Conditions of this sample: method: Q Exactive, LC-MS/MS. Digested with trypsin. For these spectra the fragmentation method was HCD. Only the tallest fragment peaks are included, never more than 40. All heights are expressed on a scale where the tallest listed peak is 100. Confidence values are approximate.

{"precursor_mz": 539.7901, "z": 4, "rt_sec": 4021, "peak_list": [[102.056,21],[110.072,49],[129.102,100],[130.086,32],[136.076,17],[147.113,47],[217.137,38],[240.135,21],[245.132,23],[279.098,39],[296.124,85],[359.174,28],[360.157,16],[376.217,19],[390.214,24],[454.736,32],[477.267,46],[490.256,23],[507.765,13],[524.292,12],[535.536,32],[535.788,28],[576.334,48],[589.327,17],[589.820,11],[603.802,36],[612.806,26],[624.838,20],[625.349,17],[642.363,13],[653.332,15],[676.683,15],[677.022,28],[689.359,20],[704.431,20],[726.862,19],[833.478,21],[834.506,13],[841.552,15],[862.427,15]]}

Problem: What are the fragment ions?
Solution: E immonium 102.056, H immonium 110.072, y1-H2O 129.102, y1-NH3 130.086, y1 147.113, b7++ 390.214, b8++ 454.736, y5 477.267, b9++ 490.256, y20++++ 507.765, precursor-NH3++++ 535.536, precursor-NH3++++ 13C 535.788, y6 576.334, y12++ 589.327, b12-H2O++ 603.802, b12++ 612.806, y13++ 624.838, b6 642.363, b13-H2O++ 653.332, y20+++ 676.683, y20+++ 13C 677.022, y14++ 689.359, y7 704.431, b14++ 726.862, y8 833.478

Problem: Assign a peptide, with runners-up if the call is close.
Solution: {"KPM[Oxidation]VLGHEASGTVEKVGSSVK": "99%"}